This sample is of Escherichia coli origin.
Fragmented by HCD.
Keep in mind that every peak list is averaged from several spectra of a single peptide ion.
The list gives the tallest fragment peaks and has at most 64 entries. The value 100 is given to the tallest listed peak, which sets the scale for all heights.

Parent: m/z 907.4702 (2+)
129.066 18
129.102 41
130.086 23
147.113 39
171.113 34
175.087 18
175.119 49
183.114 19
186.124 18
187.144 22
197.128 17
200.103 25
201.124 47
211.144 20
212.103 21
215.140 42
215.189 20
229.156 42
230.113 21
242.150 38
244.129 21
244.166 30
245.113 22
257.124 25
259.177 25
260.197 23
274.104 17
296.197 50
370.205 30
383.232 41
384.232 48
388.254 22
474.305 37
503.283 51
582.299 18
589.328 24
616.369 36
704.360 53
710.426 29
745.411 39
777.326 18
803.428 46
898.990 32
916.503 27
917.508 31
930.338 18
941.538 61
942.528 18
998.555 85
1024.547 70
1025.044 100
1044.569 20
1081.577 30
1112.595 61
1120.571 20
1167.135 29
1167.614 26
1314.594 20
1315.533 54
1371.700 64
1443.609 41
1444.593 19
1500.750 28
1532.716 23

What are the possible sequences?
VTIEG[Oxidation]WNGPVEIDQIK
How sure: secure

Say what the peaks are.
y9 998.555, y12 1371.700, y10 1112.595, y8 941.538, y4 503.283, b3-H2O 296.197, b2 201.124, y1-H2O 129.102, y6 745.411, y1 147.113, y5 616.369, y13 1500.750, y1-NH3 130.086, y2 260.197, y3 388.254, b2-H2O 183.114, y8 isotope 942.528

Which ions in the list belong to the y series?
y1, y2, y3, y4, y5, y6, y8, y9, y10, y12 and y13.

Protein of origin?
Uracil phosphoribosyltransferase (upp, P0A8F0), residues 52 to 67.

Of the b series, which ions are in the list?
b2.